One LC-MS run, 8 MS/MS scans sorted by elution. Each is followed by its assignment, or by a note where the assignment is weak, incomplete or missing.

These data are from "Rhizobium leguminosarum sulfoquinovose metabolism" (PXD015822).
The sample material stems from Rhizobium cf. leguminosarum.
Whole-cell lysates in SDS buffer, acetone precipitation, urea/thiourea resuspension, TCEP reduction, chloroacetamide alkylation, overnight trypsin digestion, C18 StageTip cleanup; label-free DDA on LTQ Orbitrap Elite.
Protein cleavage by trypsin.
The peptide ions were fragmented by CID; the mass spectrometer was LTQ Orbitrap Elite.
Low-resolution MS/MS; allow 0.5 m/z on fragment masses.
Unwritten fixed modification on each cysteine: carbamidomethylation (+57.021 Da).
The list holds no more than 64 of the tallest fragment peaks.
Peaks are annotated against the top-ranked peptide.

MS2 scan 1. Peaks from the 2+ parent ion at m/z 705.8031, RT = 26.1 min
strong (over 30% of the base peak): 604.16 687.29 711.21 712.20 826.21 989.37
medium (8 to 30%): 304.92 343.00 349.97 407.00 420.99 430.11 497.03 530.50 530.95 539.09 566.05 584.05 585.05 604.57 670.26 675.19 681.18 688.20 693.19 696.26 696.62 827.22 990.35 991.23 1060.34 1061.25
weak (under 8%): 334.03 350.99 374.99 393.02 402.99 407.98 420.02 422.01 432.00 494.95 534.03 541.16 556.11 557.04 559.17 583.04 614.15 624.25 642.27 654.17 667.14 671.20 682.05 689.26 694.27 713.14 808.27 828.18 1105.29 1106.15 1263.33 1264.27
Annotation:
304.92: y3
349.97: b3
350.99: b3+i
393.02: a4
420.02: y4
420.99: b4
422.01: b4+i
530.50: y10^2
539.09: y5-H2O
556.11: a5
557.04: y5
566.05: b5-H2O
584.05: b5
585.05: b5+i
604.16: y11^2
614.15: y6
681.18: b6-H2O
682.05: b6-H2O+i
693.19: y7-H2O
696.26: parent-H2O^2
711.21: y7
712.20: y7+i
808.27: y8-H2O
826.21: y8
827.22: y8+i
989.37: y9
1060.34: y10
1061.25: y10+i
1105.29: b10
1263.33: b12
1264.27: b12+i
Interpretation: SDFAYDPGHDGTK selected as M+1
Estimated confidence: very strong, 99%
Mods: none | Cleavages seen: 10 of 12 | Measured neutral mass: 1409.592 Da (M+1 peak)

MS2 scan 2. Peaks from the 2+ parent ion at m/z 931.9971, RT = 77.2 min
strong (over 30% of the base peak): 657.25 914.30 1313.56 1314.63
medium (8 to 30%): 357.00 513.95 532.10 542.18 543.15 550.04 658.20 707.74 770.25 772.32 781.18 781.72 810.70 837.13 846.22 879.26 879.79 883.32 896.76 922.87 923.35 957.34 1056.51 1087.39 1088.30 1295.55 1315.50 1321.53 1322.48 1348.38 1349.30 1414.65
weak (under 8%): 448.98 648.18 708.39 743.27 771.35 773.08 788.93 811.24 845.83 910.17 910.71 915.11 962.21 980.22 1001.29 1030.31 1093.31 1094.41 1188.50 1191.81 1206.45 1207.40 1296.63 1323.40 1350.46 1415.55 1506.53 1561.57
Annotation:
357.00: y3
448.98: b4
532.10: b5-H2O
542.18: y5
543.15: y5+i
550.04: b5
648.18: y12-H2O^2
657.25: y6
658.20: y6+i
707.74: y13^2
770.25: y7
772.32: y14-H2O^2
781.18: y14^2
845.83: y15^2
883.32: y8
922.87: parent-H2O^2
962.21: b9-H2O
980.22: b9
1087.39: y10
1093.31: b10
1188.50: b11-H2O
1206.45: b11
1207.40: b11+i
1295.55: y12-H2O
1313.56: y12
1314.63: y12+i
1321.53: b12
1322.48: b12+i
1414.65: y13
1415.55: y13+i
1506.53: b14
1561.57: y14
Interpretation: TAEFTPEGFLLN[+0.9840]GKPLK
Estimated confidence: very strong, 98%
Mods: deamidation on N12 | Cleavages seen: 10 of 16 | Measured neutral mass: 1861.980 Da

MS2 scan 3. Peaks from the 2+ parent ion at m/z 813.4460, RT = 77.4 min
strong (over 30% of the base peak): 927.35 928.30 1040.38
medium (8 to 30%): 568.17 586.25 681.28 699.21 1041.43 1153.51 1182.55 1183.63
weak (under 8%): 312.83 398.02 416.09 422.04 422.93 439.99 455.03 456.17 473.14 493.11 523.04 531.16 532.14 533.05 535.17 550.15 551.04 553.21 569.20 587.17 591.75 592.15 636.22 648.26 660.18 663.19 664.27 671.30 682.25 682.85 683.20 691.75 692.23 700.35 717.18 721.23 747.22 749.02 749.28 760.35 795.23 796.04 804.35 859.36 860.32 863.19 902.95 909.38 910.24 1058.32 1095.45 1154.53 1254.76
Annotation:
398.02: y4-H2O
416.09: y4
473.14: b5
531.16: y5
532.14: y5+i
568.17: b6-H2O
586.25: b6
587.17: b6+i
660.18: y6
671.30: a7
681.28: b7-H2O
691.75: y13^2
699.21: b7 or y7-H2O
717.18: y7
804.35: parent-H2O^2
927.35: y9
928.30: y9+i
1040.38: y10
1041.43: y10+i
1095.45: b11
1153.51: y11
1154.53: y11+i
1182.55: a12
Interpretation: GSVQTIIPLGEN[+0.9840]GALR
Estimated confidence: very strong, 98%
Mods: deamidation on N12 | Cleavages seen: 8 of 15 | Measured neutral mass: 1624.877 Da

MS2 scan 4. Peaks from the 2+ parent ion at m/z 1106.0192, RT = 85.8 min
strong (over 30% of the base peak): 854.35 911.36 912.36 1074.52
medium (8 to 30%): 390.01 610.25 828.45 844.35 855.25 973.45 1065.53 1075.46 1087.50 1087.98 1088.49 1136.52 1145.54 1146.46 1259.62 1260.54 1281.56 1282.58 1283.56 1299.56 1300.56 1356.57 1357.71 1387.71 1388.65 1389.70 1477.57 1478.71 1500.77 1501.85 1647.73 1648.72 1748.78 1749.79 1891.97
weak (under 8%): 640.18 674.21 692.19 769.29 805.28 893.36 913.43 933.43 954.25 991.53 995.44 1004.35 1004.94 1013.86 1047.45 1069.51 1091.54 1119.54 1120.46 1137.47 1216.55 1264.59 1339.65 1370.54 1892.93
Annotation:
610.25: y6
692.19: b7-H2O
805.28: b8-H2O
854.35: y8
855.25: y8+i
893.36: y9-H2O
911.36: y9
912.36: y9+i
933.43: b9-H2O
995.44: y19-H2O^2
1004.94: y19^2
1047.45: b10-H2O
1065.53: b10
1074.52: y10
1075.46: y10+i
1119.54: b11-NH3
1120.46: b11-NH3+i
1136.52: b11
1137.47: b11+i
1145.54: y11
1146.46: y11+i
1259.62: y12
1260.54: y12+i
1281.56: b12-H2O
1282.58: b12-NH3
1283.56: b12-NH3+i
1299.56: b12
1300.56: b12+i
1339.65: b13-NH3
1356.57: b13
1357.71: b13+i
1370.54: y13-NH3
1387.71: y13
1388.65: y13+i
1500.77: y14
1501.85: y14+i
1647.73: y15
1648.72: y15+i
1748.78: y16
1749.79: y16+i
1891.97: b18
1892.93: b18+i
Interpretation: MATSATFLQNAYGPFGYASGR selected as M+1
Estimated confidence: very strong, 99%
Mods: none | Cleavages seen: 12 of 20 | Measured neutral mass: 2210.024 Da (M+1 peak)

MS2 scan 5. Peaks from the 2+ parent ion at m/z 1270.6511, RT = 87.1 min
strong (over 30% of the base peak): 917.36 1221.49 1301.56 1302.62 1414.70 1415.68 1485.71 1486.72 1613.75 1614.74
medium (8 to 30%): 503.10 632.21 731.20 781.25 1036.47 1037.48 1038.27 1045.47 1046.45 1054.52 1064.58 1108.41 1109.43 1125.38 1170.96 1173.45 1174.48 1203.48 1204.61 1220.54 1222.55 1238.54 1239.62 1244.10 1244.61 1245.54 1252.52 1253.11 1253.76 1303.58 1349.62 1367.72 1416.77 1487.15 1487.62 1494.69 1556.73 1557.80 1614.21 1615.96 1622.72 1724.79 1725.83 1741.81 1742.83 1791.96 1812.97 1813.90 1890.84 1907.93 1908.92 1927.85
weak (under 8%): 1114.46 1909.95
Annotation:
503.10: y5
632.21: y6
731.20: y7
781.25: b8-NH3
917.36: y8
1036.47: b11-H2O
1037.48: b11-NH3
1045.47: y9
1054.52: b11
1064.58: y21^2
1108.41: b12-NH3
1114.46: y22^2
1125.38: b12
1173.45: y10
1174.48: y10+i
1220.54: b13-H2O
1221.49: b13-NH3
1222.55: b13-NH3+i
1238.54: b13
1239.62: b13+i
1244.61: y11
1245.54: y11+i
1301.56: y12
1302.62: y12+i
1349.62: b15-NH3
1414.70: y13
1415.68: y13+i
1485.71: y14
1486.72: y14+i
1494.69: b16
1556.73: y15
1557.80: y15+i
1613.75: y16
1622.72: b17
1724.79: y17-NH3
1725.83: y17-NH3+i
1741.81: y17
1742.83: y17+i
1812.97: y18
1890.84: b19-NH3
1907.93: b19
Interpretation: AQLVSNNAQGAALGAQQWVEAIGDK selected as M+1
Estimated confidence: very strong, 98%
Mods: none | Cleavages seen: 16 of 24 | Measured neutral mass: 2539.288 Da (M+1 peak)

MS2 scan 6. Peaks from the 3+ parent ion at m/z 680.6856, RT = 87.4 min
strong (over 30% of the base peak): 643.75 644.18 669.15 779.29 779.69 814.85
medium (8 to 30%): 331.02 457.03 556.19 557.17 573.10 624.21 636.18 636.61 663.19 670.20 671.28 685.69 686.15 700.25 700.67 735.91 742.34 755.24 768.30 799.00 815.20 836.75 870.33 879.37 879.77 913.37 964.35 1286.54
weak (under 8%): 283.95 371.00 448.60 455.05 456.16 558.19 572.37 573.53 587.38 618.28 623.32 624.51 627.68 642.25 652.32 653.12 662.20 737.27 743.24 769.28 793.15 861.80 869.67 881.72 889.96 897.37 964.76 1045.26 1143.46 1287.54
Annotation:
283.95: b2-H2O
331.02: a3
448.60: y8^2
455.05: y4
556.19: y5
572.37: b10^2
636.18: b11^2
652.32: y6-NH3
669.15: y6
670.20: y6+i
685.69: b12^2
686.15: b6
742.34: b13^2
768.30: y7
769.28: y7+i
879.37: y8-NH3
1143.46: b10
Interpretation: DWGDLVKDDVQVITPNPK selected as M+1
Estimated confidence: very strong, 98%
Mods: none | Cleavages seen: 6 of 17 | Measured neutral mass: 2039.035 Da (M+1 peak)

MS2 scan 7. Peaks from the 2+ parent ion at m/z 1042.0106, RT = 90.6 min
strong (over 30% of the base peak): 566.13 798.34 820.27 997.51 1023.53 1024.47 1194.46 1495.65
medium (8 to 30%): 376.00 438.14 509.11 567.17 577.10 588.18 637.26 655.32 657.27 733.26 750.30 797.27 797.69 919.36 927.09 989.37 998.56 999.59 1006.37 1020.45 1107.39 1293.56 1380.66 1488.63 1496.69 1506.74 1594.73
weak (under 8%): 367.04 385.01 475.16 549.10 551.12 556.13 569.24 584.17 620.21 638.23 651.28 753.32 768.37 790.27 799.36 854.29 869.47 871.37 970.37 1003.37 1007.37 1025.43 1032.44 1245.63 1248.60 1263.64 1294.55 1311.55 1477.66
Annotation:
376.00: b3
577.10: y5
588.18: b5
733.26: y7
790.27: b7
798.34: y16^2
820.27: y8
854.29: y17^2
871.37: b8-H2O
919.36: y9
1003.37: y10-NH3
1020.45: y10
1107.39: y11
1194.46: y12
1245.63: b12-H2O
1263.64: b12
1293.56: y13
1294.55: y13+i
1380.66: y14
1477.66: y15-H2O
1488.63: b15-H2O
1495.65: y15
1496.69: y15+i
1506.74: b15
1594.73: y16
Interpretation: FLDIVN[+0.9840]SVSSTVSGVADDTR
Estimated confidence: very strong, 99%
Mods: deamidation on N6 | Cleavages seen: 12 of 19 | Measured neutral mass: 2082.007 Da

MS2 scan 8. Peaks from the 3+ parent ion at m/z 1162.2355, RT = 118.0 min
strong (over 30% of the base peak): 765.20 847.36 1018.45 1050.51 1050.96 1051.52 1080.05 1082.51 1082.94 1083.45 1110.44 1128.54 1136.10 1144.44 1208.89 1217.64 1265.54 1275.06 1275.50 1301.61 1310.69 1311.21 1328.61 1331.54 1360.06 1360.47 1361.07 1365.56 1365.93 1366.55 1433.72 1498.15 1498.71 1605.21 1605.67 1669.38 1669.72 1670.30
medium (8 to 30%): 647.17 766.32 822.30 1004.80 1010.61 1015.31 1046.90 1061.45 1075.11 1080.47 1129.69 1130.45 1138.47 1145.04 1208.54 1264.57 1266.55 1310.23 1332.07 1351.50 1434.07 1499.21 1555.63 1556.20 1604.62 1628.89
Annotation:
1110.44: y20^2 or b22^2
1264.57: b13
1265.54: y11
1266.55: y11+i
1275.06: b25^2
1310.23: b26^2
1331.54: y25^2
1360.06: b27^2
1498.15: b29^2
1555.63: b30^2
1605.21: b31^2
1669.38: b32^2
Interpretation: VEPLAAEIGATLVGHCDVADEATIDAVFEN[+0.9840]VEK selected as M+1
Estimated confidence: weak, 40%
Competing matches: VEPLAAEIGATLVGHCDVADEATIDAVFENVEK selected as M+2, very weak, 5%
Measured neutral mass: 3483.685 Da (M+1 peak)